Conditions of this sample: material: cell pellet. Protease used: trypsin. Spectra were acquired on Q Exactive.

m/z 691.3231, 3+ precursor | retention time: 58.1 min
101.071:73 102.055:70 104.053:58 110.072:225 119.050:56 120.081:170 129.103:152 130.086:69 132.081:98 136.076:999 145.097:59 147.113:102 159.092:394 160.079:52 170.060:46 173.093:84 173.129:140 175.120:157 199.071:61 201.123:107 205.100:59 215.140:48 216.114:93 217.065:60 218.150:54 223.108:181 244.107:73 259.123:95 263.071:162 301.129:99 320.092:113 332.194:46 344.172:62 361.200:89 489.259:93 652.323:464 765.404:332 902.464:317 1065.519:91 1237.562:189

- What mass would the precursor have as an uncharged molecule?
  Neutral mass: 2070.947 Da; formula: (m/z − 1.00728) × 3.

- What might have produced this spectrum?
  - LSYGWNNGDYHIYQWR, probability 0.99

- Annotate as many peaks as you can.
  {"immonium Y": 136.076, "y4": 652.323, "immonium W": 159.092, "y5": 765.404, "y6": 902.464, "immonium H": 110.072, "y9": 1237.562, "y1": 175.120, "a2": 173.129, "b2": 201.123, "WN internal": 301.129, "y3": 489.259, "GW-CO internal": 216.114, "y7": 1065.519, "y2": 361.200, "immonium Q": 101.071, "GW internal": 244.107, "y2-NH3": 344.172}

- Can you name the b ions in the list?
  b2.